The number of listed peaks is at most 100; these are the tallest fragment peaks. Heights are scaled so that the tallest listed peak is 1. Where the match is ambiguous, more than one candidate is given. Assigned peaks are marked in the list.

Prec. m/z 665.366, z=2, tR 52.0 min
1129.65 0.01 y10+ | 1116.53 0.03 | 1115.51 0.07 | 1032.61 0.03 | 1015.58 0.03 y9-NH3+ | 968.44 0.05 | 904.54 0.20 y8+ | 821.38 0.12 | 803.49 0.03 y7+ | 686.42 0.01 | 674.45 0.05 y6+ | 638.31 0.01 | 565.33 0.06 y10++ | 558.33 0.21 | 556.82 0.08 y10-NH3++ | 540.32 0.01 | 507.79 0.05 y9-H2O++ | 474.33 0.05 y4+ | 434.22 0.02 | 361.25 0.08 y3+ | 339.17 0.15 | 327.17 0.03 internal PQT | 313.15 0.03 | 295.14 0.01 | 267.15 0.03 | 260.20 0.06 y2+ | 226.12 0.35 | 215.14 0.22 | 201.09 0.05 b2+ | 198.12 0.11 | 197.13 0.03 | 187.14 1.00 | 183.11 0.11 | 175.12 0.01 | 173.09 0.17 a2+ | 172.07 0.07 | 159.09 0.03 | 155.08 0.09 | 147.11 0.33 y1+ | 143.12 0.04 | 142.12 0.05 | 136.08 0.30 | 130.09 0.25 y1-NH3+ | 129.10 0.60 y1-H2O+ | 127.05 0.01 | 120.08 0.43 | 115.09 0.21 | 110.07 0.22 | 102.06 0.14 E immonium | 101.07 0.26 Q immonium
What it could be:
#1 AEPQTESLLTLK: 0.99
PTMs: none
Theoretical neutral mass: 1328.7187 Da
Intensity explained: 38%
Bonds covered: 8 of 11
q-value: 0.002
Measured neutral mass: 1328.717 Da
Termini: one end was not made by the enzyme

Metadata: Organism of origin: Arabidopsis thaliana. Conditions of this sample: strain: Col-0; material: roots; treatment: naphthyl acetic acid; dose: 5 µM; time: 3 days after treatment (17 days growth); medium: 0.3x Murashige and Skoog, 1% sucrose, liquid; extract: anti-GFP co-immunoprecipitation of crosslinked microsomes. Protease: trypsin. The spectra were recorded on Q Exactive.